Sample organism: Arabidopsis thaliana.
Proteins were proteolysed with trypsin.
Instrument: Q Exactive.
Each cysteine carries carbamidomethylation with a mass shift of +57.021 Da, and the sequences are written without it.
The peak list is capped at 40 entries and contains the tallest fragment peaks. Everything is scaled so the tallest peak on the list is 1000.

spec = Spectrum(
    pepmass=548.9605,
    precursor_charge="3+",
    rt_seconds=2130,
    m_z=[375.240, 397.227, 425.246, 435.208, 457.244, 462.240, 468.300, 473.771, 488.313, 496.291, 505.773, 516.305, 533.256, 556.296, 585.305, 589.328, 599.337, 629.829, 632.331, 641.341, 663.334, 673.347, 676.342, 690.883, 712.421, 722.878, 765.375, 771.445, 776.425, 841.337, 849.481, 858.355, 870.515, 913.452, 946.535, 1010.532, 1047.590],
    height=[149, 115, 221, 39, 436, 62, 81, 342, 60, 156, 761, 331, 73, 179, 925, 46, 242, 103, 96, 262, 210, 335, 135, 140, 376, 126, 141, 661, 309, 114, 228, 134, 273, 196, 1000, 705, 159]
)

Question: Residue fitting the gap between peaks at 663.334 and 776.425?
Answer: The gap comes to 113.091. The residue that fits is leucine or isoleucine (L/I), residue mass 113.084.

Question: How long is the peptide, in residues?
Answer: 14 residues in total.

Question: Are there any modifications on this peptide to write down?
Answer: Yes, report oxidation on M10.

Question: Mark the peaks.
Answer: {"516.305": "y4", "663.334": "y5", "776.425": "y6", "457.244": "y7^2", "1010.532": "y8", "505.773": "y8^2", "556.296": "y9^2", "629.829": "y10^2", "673.347": "y11^2", "722.878": "y12^2", "599.337": "y5-CH4SO", "712.421": "y6-CH4SO", "849.481": "y7-CH4SO", "425.246": "y7-CH4SO^2", "946.535": "y8-CH4SO", "473.771": "y8-CH4SO^2", "1047.590": "y9-CH4SO", "690.883": "y12-CH4SO^2"}

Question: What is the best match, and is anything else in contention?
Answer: VTVSFTPHLM[+15.9949]PMIR
How sure: 0.95
Also possible: VTVSFTPHLMPM[+15.9949]IR (confidence 0.05)
The doubt is over which residue is modified.

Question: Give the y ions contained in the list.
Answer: y4, y5, y6, y7, y8, y9, y10, y11 and y12.

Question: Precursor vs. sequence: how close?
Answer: We calculate m/z 548.9582, so the error is +4.2 ppm.

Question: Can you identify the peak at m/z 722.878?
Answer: m/z 722.878 is due to y12^2, that is, the last 12 residues (VSFTPHLMPMIR), charge 2+.

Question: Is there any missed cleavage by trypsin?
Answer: None were missed.